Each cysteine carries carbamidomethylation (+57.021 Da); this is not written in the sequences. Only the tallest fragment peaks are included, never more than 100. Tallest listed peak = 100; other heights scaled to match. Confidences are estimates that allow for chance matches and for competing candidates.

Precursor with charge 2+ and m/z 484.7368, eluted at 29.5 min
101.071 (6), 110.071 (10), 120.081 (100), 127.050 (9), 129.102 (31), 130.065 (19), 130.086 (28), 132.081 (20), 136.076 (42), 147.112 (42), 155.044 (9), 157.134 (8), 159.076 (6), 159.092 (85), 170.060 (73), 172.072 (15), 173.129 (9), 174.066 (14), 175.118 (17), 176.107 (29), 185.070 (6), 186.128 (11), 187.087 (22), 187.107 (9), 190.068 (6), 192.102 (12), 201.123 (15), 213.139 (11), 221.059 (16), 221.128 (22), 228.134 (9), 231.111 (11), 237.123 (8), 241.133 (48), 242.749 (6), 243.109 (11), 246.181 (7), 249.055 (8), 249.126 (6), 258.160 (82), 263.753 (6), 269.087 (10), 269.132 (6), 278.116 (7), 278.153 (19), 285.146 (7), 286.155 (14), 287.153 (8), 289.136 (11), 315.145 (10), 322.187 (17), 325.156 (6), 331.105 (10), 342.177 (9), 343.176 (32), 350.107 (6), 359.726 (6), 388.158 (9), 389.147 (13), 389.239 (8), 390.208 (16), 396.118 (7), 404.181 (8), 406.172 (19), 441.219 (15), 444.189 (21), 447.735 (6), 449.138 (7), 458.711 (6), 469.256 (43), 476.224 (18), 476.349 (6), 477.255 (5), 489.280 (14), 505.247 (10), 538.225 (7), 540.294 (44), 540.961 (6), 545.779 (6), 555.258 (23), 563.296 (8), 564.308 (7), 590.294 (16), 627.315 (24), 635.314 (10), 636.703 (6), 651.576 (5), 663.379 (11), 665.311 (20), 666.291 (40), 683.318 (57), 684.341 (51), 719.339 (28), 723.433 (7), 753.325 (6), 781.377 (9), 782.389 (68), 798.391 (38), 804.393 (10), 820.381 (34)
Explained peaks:
147.112  y(1)
278.153  y(2)
441.219  y(3)
555.258  y(4)
683.318  y(5)
782.389  y(6)
286.155  b(2)
129.102  y(1)-H2O
130.086  y(1)-NH3
666.291  y(5)-NH3
258.160  a(2)
476.224  p-NH3++
342.177  int(VQN)
406.172  int(QNY)
101.071  imm. Q
136.076  imm. Y
159.092  imm. W
Candidate: WVQNYMK
ID confidence: near certain, 99%
Elemental formula: C45H65N11O11S | Theoretical neutral mass: 967.4586 Da

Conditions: Sample conditions: run type: standard. Peptides were fragmented with HCD. The peptides are synthetic standards.